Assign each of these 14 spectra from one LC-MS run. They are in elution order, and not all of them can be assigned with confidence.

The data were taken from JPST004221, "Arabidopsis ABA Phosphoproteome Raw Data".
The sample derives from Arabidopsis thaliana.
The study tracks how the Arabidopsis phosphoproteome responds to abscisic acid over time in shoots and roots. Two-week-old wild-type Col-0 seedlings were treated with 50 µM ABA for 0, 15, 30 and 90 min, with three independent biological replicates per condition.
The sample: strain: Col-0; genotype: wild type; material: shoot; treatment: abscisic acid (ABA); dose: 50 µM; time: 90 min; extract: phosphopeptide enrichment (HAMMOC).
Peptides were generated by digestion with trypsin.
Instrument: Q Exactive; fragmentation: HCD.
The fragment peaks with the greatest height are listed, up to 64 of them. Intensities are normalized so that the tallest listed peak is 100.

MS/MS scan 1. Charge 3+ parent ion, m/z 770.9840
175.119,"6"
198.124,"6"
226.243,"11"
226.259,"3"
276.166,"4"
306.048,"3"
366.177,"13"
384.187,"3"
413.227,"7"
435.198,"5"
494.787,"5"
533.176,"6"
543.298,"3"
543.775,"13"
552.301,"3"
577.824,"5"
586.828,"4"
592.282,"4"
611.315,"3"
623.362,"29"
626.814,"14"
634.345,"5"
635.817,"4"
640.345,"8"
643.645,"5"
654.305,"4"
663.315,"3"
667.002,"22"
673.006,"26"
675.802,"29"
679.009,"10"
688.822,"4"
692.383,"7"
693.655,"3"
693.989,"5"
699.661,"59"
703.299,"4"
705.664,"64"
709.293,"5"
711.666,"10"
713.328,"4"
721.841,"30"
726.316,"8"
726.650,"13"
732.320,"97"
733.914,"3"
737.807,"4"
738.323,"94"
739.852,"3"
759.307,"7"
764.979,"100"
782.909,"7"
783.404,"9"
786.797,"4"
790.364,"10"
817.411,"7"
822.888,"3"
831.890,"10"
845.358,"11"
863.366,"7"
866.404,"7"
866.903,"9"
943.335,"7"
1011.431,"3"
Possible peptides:
1. EGS[+79.9663]KS[+79.9663]PSKPS[+79.9663]PAKS[+79.9663]PIHTR: good, 90%
Modified residues: phosphorylation on S3, phosphorylation on S5, phosphorylation on S10 and phosphorylation on S14
Molecular formula: C85H147N27O40P4
Share of listed intensity explained: 43%
Assignments:
* 175.119 = y1
* 276.166 = y2
* 413.227 = y3
* 623.362 = y5
* 790.364 = y6
* 543.775 = y9^2+
* 675.802 = y11^2+
* 739.852 = y12^2+
* 831.890 = y14^2+
* 692.383 = y6-98
* 494.787 = y9-98^2+
* 626.814 = y11-98^2+
* 782.909 = y14-98^2+
* 822.888 = y14-18^2+
* 866.404 = y15-98^2+
* 384.187 = b4-98
* 863.366 = b8-98
* 943.335 = b8-18
* 738.323 = precursor-98^3+
* 764.979 = precursor-18^3+
* 783.404 = y14-98^2+ iso1
* 866.903 = y15-98^2+ iso1

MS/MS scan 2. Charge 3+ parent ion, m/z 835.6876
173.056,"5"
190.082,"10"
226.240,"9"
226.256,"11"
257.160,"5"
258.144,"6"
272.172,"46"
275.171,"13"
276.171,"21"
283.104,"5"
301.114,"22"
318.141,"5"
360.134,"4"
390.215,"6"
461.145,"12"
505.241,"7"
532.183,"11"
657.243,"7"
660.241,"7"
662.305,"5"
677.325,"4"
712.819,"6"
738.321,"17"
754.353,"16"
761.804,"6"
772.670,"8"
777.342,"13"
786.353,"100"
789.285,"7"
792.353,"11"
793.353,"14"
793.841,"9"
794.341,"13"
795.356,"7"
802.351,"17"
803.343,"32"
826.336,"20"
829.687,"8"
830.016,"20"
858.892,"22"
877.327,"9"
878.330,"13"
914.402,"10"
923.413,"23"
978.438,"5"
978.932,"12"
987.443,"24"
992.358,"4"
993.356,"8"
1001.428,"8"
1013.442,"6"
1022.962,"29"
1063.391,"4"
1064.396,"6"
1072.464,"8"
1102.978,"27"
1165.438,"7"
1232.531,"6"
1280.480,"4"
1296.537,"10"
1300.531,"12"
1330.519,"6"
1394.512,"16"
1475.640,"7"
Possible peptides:
1. N[+0.9840]GQC[+57.0215]AQELQSSTQASHDSQGDQK: firm, 98%
Modified residues: deamidation on N1 and carbamidomethylation on C4
Molecular formula: C96H153N33O44S
Share of listed intensity explained: 47%
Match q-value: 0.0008
Assignments:
* 275.171 = y2
* 662.305 = y6
* 777.342 = y7
* 914.402 = y8
* 1001.428 = y9
* 1072.464 = y10
* 1475.640 = y14
* 738.321 = y14^2+
* 802.351 = y15^2+
* 858.892 = y16^2+
* 923.413 = y17^2+
* 987.443 = y18^2+
* 1022.962 = y19^2+
* 1102.978 = y20^2+
* 173.056 = b2
* 301.114 = b3
* 461.145 = b4
* 532.183 = b5
* 660.241 = b6
* 789.285 = b7
* 257.160 = y2-18
* 258.144 = y2-17
* 793.353 = y15-18^2+
* 793.841 = y15-17^2+
* 978.438 = y18-18^2+
* 978.932 = y18-17^2+
* 283.104 = b3-18
* 829.687 = precursor-18^3+
* 830.016 = precursor-17^3+
* 360.134 = int QC[+57.0215]A
* 794.341 = y15-17^2+ iso1

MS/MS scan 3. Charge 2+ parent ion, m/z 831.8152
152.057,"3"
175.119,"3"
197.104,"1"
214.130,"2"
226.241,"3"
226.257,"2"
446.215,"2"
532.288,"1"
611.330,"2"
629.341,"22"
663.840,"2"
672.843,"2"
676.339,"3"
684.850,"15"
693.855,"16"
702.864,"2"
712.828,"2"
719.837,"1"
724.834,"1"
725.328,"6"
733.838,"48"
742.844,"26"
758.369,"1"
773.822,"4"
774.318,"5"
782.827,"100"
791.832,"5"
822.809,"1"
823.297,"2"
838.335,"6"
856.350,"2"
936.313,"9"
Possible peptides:
1. GRS[+79.9663]YS[+79.9663]RS[+79.9663]PPPYR: fair, 75%
Assignments:
* 175.119 = y1
* 532.288 = y4
* 629.341 = y5
* 214.130 = b2
* 197.104 = b2-17
* 446.215 = b4-98
* 936.313 = b7-98
* 782.827 = precursor-98^2+
* 822.809 = precursor-18^2+
* 823.297 = precursor-17^2+

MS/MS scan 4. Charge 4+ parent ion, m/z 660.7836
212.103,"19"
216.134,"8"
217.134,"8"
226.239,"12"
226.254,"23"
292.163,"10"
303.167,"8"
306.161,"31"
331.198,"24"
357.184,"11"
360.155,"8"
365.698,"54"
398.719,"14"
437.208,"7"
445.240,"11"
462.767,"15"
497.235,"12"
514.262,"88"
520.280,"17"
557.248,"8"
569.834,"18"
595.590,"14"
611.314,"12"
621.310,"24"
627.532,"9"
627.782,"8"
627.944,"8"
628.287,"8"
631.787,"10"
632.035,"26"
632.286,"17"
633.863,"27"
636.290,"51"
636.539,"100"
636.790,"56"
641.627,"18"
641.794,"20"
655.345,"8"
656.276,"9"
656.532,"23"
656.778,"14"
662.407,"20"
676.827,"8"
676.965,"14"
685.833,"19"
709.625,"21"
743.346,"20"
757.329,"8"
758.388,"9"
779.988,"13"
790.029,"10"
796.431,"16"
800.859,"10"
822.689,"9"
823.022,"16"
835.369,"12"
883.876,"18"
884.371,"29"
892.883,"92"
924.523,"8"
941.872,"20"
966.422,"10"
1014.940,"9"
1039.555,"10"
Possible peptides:
1. SSKPNPFDSDDES[+79.9663]DN[+0.9840]KHTLNPSK: good, 90%
Modified residues: phosphorylation on S13 and deamidation on N15
Molecular formula: C106H163N30O47P
Share of listed intensity explained: 61%
Assignments:
* 331.198 = y3
* 445.240 = y4
* 796.431 = y7
* 398.719 = y7^2+
* 924.523 = y8
* 462.767 = y8^2+
* 1039.555 = y9
* 520.280 = y9^2+
* 941.872 = y16^2+
* 709.625 = y18^3+
* 779.988 = y20^3+
* 822.689 = y21^3+
* 303.167 = b3
* 514.262 = b5
* 611.314 = b6
* 306.161 = b6^2+
* 758.388 = b7
* 437.208 = b8^2+
* 216.134 = y2-18
* 676.827 = y12-98^2+
* 835.369 = y15-98^2+
* 892.883 = y16-98^2+
* 966.422 = y17-98^2+
* 1014.940 = y18-98^2+
* 497.235 = b5-17
* 636.290 = precursor-98^4+
* 656.276 = precursor-18^4+
* 656.532 = precursor-17^4+
* 212.103 = int PN
* 360.155 = int PFD
* 636.539 = precursor-98^4+ iso1
* 636.790 = precursor-98^4+ iso2
* 656.778 = precursor-17^4+ iso1
* 823.022 = y21^3+ iso1

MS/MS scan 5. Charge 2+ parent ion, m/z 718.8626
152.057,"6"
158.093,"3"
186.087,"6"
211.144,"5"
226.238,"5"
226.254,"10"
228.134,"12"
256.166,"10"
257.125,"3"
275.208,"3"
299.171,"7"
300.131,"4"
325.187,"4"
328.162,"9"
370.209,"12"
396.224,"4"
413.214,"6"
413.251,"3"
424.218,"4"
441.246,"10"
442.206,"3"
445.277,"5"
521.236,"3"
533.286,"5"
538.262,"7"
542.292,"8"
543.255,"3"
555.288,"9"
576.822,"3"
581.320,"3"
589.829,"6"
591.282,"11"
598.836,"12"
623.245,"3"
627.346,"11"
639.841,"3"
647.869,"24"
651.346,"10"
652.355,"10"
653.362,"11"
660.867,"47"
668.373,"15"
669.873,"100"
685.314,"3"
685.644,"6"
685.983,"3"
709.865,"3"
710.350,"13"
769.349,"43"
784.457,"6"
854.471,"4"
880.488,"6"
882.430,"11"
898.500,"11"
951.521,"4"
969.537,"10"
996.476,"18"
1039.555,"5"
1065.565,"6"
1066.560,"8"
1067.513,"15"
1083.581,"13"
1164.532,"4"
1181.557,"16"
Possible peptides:
1. AAINANLPETS[+79.9663]KK: good, 95%
Modified residues: phosphorylation on S11
Molecular formula: C58H102N17O23P
Share of listed intensity explained: 68%
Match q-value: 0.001
Assignments:
* 275.208 = y2
* 442.206 = y3
* 543.255 = y4
* 769.349 = y6
* 882.430 = y7
* 996.476 = y8
* 1067.513 = y9
* 1181.557 = y10
* 591.282 = y10^2+
* 256.166 = b3
* 370.209 = b4
* 441.246 = b5
* 555.288 = b6
* 668.373 = b7
* 445.277 = y4-98
* 784.457 = y7-98
* 898.500 = y8-98
* 969.537 = y9-98
* 1083.581 = y10-98
* 1164.532 = y10-17
* 542.292 = y10-98^2+
* 598.836 = y11-98^2+
* 424.218 = b5-17
* 538.262 = b6-17
* 651.346 = b7-17
* 413.251 = a5
* 669.873 = precursor-98^2+
* 710.350 = precursor-17^2+
* 158.093 = int NA-28
* 186.087 = int NA
* 211.144 = int LP
* 228.134 = int IN
* 299.171 = int AIN
* 300.131 = int NAN
* 325.187 = int NLP
* 396.224 = int ANLP
* 413.214 = int INAN
* 623.245 = int PETS[+79.9663]K

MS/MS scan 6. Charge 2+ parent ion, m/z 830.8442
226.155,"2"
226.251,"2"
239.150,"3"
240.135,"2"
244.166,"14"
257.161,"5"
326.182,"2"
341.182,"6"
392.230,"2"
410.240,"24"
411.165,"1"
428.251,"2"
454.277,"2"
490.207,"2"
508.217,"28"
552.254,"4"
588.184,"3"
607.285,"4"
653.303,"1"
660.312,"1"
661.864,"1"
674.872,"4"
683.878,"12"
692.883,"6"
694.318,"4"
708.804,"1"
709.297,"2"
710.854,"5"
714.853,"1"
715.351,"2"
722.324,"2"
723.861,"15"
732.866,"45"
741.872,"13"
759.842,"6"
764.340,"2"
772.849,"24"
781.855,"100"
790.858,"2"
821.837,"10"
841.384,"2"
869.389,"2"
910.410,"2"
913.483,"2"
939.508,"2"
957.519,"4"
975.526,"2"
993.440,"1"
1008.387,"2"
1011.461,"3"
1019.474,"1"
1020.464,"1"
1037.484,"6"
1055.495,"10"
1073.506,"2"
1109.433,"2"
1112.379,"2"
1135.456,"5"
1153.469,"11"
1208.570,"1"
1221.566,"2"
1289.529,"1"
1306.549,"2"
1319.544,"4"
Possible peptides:
1. KQS[+79.9663]KTS[+79.9663]FSVPS[+79.9663]PK: firm, 98%
Modified residues: phosphorylation on S3, phosphorylation on S6 and phosphorylation on S11
Molecular formula: C63H108N17O29P3
Share of listed intensity explained: 58%
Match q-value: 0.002
Assignments:
* 244.166 = y2
* 411.165 = y3
* 508.217 = y4
* 607.285 = y5
* 694.318 = y6
* 841.384 = y7
* 1008.387 = y8
* 1109.433 = y9
* 257.161 = b2
* 552.254 = b4
* 653.303 = b5
* 1153.469 = b9
* 226.155 = y2-18
* 410.240 = y4-98
* 490.207 = y4-18
* 910.410 = y8-98
* 1011.461 = y9-98
* 1306.549 = y11-98
* 239.150 = b2-18
* 240.135 = b2-17
* 326.182 = b3-98
* 454.277 = b4-98
* 722.324 = b6-98
* 869.389 = b7-98
* 1055.495 = b9-98
* 1135.456 = b9-18
* 1319.544 = b11-98
* 708.804 = b12-98^2+
* 781.855 = precursor-98^2+
* 821.837 = precursor-18^2+

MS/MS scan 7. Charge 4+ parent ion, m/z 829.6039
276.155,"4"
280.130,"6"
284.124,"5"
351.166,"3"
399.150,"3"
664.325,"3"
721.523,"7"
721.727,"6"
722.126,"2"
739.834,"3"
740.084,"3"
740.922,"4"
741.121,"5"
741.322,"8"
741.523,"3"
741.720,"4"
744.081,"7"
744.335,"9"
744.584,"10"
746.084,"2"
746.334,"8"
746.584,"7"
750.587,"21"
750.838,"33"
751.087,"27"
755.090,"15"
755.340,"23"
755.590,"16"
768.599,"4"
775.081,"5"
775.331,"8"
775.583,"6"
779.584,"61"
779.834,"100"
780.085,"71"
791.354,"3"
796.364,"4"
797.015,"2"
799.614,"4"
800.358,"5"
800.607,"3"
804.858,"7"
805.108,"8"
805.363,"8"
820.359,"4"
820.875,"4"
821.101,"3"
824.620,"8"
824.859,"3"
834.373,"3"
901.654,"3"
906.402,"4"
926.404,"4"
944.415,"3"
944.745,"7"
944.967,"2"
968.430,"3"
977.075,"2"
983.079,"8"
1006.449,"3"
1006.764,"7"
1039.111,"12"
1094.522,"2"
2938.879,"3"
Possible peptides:
1. EAPANDTDNTS[+79.9663]ETEDQKELEKQNEEIEK as its M+1 isotope: speculative, 20%
2. EAPANDTDNTSET[+79.9663]EDQKELEKQNEEIEK as its M+1 isotope: speculative, 5%
3. EAPAN[+0.9840]DT[+79.9663]DNTSETEDQKELEKQNEEIEK: speculative, 5%
Assignments, assuming the first:
* 276.155 = y2
* 944.967 = y15^2+
* 796.364 = y19^3+
* 834.373 = y20^3+
* 906.402 = y22^3+
* 944.745 = y23^3+
* 1006.449 = y25^3+
* 744.335 = y6-17
* 1094.522 = y18-98^2+
* 280.130 = b3-18
* 351.166 = b4-18
* 804.858 = precursor-98^4+
* 824.859 = precursor-18^4+
* 805.108 = precursor-98^4+ iso1
* 805.363 = precursor-98^4+ iso2

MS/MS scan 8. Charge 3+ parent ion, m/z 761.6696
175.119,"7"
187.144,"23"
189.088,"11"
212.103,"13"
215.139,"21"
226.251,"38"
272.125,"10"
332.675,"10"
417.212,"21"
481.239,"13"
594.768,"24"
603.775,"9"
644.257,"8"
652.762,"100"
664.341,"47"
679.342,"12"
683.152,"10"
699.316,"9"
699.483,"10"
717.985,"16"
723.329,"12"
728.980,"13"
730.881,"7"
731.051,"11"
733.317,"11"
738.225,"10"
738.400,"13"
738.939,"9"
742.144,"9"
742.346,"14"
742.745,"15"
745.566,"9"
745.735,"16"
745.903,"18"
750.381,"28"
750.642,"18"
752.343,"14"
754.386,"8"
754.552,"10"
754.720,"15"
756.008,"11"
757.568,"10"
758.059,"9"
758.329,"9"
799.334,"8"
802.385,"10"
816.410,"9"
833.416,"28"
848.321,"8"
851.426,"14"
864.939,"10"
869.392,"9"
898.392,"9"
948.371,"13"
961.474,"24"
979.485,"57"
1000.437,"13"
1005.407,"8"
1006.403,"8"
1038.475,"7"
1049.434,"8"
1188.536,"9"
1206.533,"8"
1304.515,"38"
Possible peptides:
1. LLHGEEATQPN[+0.9840]SS[+79.9663]SSPPNSHL: good, 85%
Modified residues: deamidation on N11 and phosphorylation on S13
Molecular formula: C92H144N27O39P
Share of listed intensity explained: 44%
Assignments:
* 664.341 = y6
* 332.675 = y6^2+
* 1005.407 = y9
* 1304.515 = y12
* 652.762 = y12^2+
* 679.342 = b6
* 750.381 = b7
* 851.426 = b8
* 979.485 = b9
* 1206.533 = y12-98
* 603.775 = y12-98^2+
* 833.416 = b8-18
* 417.212 = b8-18^2+
* 961.474 = b9-18
* 481.239 = b9-18^2+
* 212.103 = int PN
* 272.125 = int SSP
* 1006.403 = y9 iso1

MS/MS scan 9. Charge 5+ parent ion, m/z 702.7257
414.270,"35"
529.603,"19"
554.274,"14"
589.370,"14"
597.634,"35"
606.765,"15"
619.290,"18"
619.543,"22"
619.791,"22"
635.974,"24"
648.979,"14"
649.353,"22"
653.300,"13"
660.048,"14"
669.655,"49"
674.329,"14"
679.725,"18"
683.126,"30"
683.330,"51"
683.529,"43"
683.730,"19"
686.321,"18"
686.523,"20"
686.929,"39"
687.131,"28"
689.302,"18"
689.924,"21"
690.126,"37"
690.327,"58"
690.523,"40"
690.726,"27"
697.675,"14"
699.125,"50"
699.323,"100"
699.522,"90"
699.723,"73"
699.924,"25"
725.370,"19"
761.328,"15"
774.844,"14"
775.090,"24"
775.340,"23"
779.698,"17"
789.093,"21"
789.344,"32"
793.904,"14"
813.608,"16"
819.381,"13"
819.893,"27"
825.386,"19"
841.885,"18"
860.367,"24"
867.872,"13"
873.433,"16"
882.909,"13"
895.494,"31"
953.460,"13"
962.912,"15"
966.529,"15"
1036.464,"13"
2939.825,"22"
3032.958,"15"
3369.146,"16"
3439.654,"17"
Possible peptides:
1. M[+15.9949]RS[+79.9663]PVQLQHGSDATN[+0.9840]GFHTLQPHDQTDGPIK: tentative, 60%
Assignments:
* 414.270 = y4
* 873.433 = y8
* 554.274 = y10^2+
* 725.370 = y13^2+
* 793.904 = y14^2+
* 529.603 = y14^3+
* 597.634 = y16^3+
* 953.460 = y17^2+
* 635.974 = y17^3+
* 669.655 = y18^3+
* 779.698 = y22^3+
* 825.386 = y23^3+
* 1036.464 = b8
* 860.367 = b15^2+
* 606.765 = b10-18^2+
* 683.126 = precursor-98^5+
* 689.924 = precursor-64^5+
* 699.125 = precursor-18^5+
* 699.323 = precursor-17^5+
* 683.330 = precursor-98^5+ iso1
* 683.529 = precursor-98^5+ iso2
* 683.730 = precursor-98^5+ iso3
* 690.126 = precursor-64^5+ iso1
* 690.327 = precursor-64^5+ iso2
* 690.523 = precursor-64^5+ iso3
* 699.522 = precursor-17^5+ iso1
* 699.723 = precursor-17^5+ iso2
* 699.924 = precursor-17^5+ iso3

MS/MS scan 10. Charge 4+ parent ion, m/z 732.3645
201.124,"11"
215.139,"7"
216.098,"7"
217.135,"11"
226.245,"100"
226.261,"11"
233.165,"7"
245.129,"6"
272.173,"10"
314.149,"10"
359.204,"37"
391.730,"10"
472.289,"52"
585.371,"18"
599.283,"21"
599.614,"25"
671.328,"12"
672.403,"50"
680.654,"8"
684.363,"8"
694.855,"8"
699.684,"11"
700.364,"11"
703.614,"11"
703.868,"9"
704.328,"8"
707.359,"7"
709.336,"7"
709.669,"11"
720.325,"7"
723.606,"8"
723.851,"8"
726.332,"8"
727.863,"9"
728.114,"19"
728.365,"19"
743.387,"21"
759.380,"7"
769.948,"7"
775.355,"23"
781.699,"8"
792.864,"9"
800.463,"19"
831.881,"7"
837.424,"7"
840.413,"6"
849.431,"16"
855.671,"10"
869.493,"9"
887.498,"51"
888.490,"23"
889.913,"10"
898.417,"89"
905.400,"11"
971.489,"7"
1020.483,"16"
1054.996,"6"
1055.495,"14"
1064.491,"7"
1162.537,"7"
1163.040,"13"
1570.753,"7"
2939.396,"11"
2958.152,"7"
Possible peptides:
1. KHFQLNS[+79.9663]PTNIHSPNPFSQSLISPR: fair, 80%
2. KHFQLNSPTNIHS[+79.9663]PNPFSQSLISPR: speculative, 5%
The doubt is over which residue is modified.
Assignments, assuming the first:
* 272.173 = y2
* 359.204 = y3
* 472.289 = y4
* 585.371 = y5
* 672.403 = y6
* 800.463 = y7
* 887.498 = y8
* 792.864 = b13^2+
* 898.417 = b15^2+
* 599.283 = b15^3+
* 1020.483 = b17^2+
* 680.654 = b17^3+
* 709.669 = b18^3+
* 391.730 = y7-18^2+
* 869.493 = y8-18
* 700.364 = b12-98^2+
* 849.431 = b15-98^2+
* 889.913 = b15-17^2+
* 971.489 = b17-98^2+
* 1054.996 = b18-18^2+
* 1055.495 = b18-17^2+
* 1162.537 = b20-18^2+
* 1163.040 = b20-17^2+
* 727.863 = precursor-18^4+
* 728.114 = precursor-17^4+
* 201.124 = int SL
* 216.098 = int TN
* 217.135 = int PF-28
* 245.129 = int PF
* 599.614 = b15^3+ iso1
* 728.365 = precursor-17^4+ iso1

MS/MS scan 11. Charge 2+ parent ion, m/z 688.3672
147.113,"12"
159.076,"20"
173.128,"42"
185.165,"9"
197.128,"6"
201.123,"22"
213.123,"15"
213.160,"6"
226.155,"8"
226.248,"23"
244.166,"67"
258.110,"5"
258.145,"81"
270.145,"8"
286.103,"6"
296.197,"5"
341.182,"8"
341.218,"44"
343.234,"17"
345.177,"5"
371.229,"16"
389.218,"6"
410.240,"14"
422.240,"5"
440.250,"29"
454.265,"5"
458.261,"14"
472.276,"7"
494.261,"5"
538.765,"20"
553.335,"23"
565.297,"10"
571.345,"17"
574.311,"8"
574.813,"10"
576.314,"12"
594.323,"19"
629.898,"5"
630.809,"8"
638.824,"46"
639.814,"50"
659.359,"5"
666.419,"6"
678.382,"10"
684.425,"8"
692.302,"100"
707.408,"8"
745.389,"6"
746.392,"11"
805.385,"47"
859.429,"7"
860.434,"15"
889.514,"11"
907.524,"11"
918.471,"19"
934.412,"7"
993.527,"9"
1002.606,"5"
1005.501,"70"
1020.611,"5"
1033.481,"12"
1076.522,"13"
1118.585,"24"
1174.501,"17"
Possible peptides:
1. SAVISLLPSS[+79.9663]PPK: good, 95%
Modified residues: phosphorylation on S10
Molecular formula: C59H103N14O21P
Share of listed intensity explained: 65%
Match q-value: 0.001
Assignments:
* 147.113 = y1
* 244.166 = y2
* 341.218 = y3
* 692.302 = y6
* 805.385 = y7
* 918.471 = y8
* 1005.501 = y9
* 1118.585 = y10
* 159.076 = b2
* 258.145 = b3
* 371.229 = b4
* 458.261 = b5
* 571.345 = b6
* 684.425 = b7
* 226.155 = y2-18
* 410.240 = y4-98
* 594.323 = y6-98
* 707.408 = y7-98
* 907.524 = y9-98
* 454.265 = y9-98^2+
* 1020.611 = y10-98
* 440.250 = b5-18
* 553.335 = b6-18
* 666.419 = b7-18
* 343.234 = a4
* 173.128 = int IS-28
* 185.165 = int VI-28
* 201.123 = int IS
* 213.160 = int VI

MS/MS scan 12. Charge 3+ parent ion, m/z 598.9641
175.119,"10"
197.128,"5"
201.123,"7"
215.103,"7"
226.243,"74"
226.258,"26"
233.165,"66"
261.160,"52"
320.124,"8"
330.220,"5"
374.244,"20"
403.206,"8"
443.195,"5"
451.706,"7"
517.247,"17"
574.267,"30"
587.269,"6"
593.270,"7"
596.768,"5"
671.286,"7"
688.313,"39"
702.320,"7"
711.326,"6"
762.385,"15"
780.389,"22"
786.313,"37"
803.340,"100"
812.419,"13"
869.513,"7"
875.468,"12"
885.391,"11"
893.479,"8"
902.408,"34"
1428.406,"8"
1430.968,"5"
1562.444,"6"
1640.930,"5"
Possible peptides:
1. LFIFGDSLVDNGNNNR: firm, 99%
Modified residues: none
Molecular formula: C78H119N23O26
Share of listed intensity explained: 74%
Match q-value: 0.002
Assignments:
* 175.119 = y1
* 403.206 = y3
* 517.247 = y4
* 574.267 = y5
* 688.313 = y6
* 803.340 = y7
* 902.408 = y8
* 451.706 = y8^2+
* 711.326 = y13^2+
* 261.160 = b2
* 374.244 = b3
* 780.389 = b7
* 893.479 = b8
* 671.286 = y6-17
* 786.313 = y7-17
* 443.195 = y8-17^2+
* 702.320 = y13-18^2+
* 762.385 = b7-18
* 875.468 = b8-18
* 233.165 = a2
* 201.123 = int SL
* 215.103 = int VD
* 320.124 = int FGD

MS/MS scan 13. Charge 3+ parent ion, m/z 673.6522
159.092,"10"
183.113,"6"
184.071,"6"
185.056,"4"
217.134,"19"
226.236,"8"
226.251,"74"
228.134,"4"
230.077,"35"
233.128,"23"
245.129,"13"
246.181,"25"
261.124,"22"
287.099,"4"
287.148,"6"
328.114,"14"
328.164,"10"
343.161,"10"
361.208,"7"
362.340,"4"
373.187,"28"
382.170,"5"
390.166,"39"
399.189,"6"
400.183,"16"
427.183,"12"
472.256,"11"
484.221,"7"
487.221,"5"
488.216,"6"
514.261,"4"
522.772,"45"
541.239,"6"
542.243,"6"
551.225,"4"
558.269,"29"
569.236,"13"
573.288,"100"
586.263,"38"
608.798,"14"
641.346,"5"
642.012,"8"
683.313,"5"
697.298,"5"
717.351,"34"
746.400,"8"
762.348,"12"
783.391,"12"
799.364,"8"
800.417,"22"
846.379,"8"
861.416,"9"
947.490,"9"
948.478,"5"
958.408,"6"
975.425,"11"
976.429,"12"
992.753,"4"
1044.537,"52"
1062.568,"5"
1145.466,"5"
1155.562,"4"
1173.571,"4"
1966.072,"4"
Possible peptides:
1. NN[+0.9840]LGWPYEPFQVPDDVK: fair, 70%
2. N[+0.9840]NLGWPYEPFQVPDDVK: speculative, 30%
The doubt is over which residue is modified.
Assignments, assuming the first:
* 246.181 = y2
* 361.208 = y3
* 573.288 = y5
* 287.148 = y5^2+
* 800.417 = y7
* 947.490 = y8
* 1044.537 = y9
* 522.772 = y9^2+
* 1173.571 = y10
* 717.351 = y12^2+
* 230.077 = b2
* 343.161 = b3
* 400.183 = b4
* 586.263 = b5
* 683.313 = b6
* 846.379 = b7
* 975.425 = b8
* 783.391 = y7-17
* 514.261 = y9-17^2+
* 1155.562 = y10-18
* 382.170 = b4-18
* 569.236 = b5-17
* 558.269 = a5
* 217.134 = int PF-28
* 228.134 = int QV
* 233.128 = int PY-28
* 245.129 = int PF
* 261.124 = int PY
* 328.114 = int PDD
* 373.187 = int PFQ
* 390.166 = int PYE
* 427.183 = int VPDD
* 472.256 = int PFQV
* 487.221 = int PYEP
* 762.348 = int PYEPFQ
* 159.092 = W immonium
* 976.429 = b8 iso1

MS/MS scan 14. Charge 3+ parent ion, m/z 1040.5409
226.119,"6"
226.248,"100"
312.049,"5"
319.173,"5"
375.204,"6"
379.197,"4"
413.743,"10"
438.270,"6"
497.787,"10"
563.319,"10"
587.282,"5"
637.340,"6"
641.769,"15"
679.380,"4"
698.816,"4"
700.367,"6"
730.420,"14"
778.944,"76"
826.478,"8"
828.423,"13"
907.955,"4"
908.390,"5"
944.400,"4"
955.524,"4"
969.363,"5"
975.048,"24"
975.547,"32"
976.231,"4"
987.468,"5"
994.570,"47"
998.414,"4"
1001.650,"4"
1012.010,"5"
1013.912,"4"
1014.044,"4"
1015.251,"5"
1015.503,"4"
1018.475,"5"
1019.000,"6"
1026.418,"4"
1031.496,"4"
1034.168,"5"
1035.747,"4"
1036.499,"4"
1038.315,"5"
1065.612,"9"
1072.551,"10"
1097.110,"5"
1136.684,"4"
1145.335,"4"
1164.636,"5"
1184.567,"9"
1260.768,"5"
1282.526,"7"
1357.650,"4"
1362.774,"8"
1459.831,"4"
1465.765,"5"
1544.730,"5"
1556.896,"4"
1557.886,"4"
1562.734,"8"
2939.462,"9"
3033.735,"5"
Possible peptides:
1. SYGT[+79.9663]PVLQPFPPPTPPPSLAPAPTGPVISR as its M+1 isotope: tentative, 45%
2. S[+79.9663]YGTPVLQPFPPPTPPPSLAPAPTGPVISR as its M+1 isotope: tentative, 45%
The doubt is over which residue is modified.
Assignments, assuming the first:
* 826.478 = y8
* 413.743 = y8^2+
* 994.570 = y10
* 497.787 = y10^2+
* 1065.612 = y11
* 1362.774 = y14
* 1459.831 = y15
* 730.420 = y15^2+
* 1556.896 = y16
* 778.944 = y16^2+
* 975.048 = y20^2+
* 1097.110 = y22^2+
* 1562.734 = b14
* 587.282 = b6-98
* 700.367 = b7-98
* 828.423 = b8-98
* 908.390 = b8-18
* 1072.551 = b10-98
* 1544.730 = b14-18
* 226.119 = int QP
* 379.197 = int PPPS
* 438.270 = int PVLQ
* 563.319 = int PPPSLA
* 637.340 = int PFPPPT
* 975.547 = y20^2+ iso1
* 1557.886 = y16 iso1